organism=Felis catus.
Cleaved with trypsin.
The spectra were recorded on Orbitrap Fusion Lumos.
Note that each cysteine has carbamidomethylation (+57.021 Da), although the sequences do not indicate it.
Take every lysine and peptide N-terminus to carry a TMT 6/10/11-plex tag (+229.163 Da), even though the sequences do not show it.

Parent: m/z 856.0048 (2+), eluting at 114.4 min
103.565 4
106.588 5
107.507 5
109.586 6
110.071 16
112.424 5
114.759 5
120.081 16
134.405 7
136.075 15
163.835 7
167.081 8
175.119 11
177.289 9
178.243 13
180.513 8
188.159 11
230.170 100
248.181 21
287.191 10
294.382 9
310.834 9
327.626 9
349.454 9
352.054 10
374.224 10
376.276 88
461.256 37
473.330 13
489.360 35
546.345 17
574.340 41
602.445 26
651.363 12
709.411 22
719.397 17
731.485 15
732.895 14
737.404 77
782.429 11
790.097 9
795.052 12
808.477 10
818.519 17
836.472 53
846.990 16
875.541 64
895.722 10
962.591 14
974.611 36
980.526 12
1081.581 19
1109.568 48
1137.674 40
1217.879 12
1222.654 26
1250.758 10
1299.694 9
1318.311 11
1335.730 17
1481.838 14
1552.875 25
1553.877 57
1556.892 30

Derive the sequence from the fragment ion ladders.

The precursor sits at m/z 856.0048 with charge 2+, so the neutral mass is 1709.995 Da.

In the y series, reading runs from the C-terminus and begins at water plus a proton (19.018):
y1 376.276: +357.258 = K(+229.16)
y2 489.360: +113.084 = L/I
y3 602.445: +113.085 = L/I
y4 731.485: +129.040 = E
y5 818.519: +87.034 = S
y6 875.541: +57.022 = G
y7 974.611: +99.070 = V
y8 1137.674: +163.063 = Y
y9 1250.758: +113.084 = L/I
From the final y ion to the whole peptide (MH+): 460.24 = a gap (could be A + C(+57.02), after taking off the terminal +229.16, in either order)

From a start of one proton (1.007), the b ions read from the N-terminal end:
b1 287.191: +286.184 = G with the terminal +229.16
b2 374.224: +87.033 = S
b3 461.256: +87.032 = S
b4 574.340: +113.084 = L/I
b5 737.404: +163.064 = Y
b6 836.472: +99.068 = V
b8 980.526: +144.054 = a gap (could be G + S, in either order)
b9 1109.568: +129.042 = E
b10 1222.654: +113.086 = L/I
b11 1335.730: +113.076 = L/I
Final b -> MH+ less water: 357.26 = K(+229.16)

The match is GSSLYVGSELLK (calculated mass 1709.997 Da). Caveat: nothing in these steps tells L from I.

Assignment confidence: 99%
Fragment ions:
imm. Y: 136.075
whole tag: 230.170
b1: 287.191
b2: 374.224
y1: 376.276
b3: 461.256
y2: 489.360
a4: 546.345
b4: 574.340
y3: 602.445
a5: 709.411
b5-H2O: 719.397
y4: 731.485
b5: 737.404
a6: 808.477
y5: 818.519
b6: 836.472
y6: 875.541
y7: 974.611
b8: 980.526
b9: 1109.568
y8: 1137.674
b10: 1222.654
y9: 1250.758
b11: 1335.730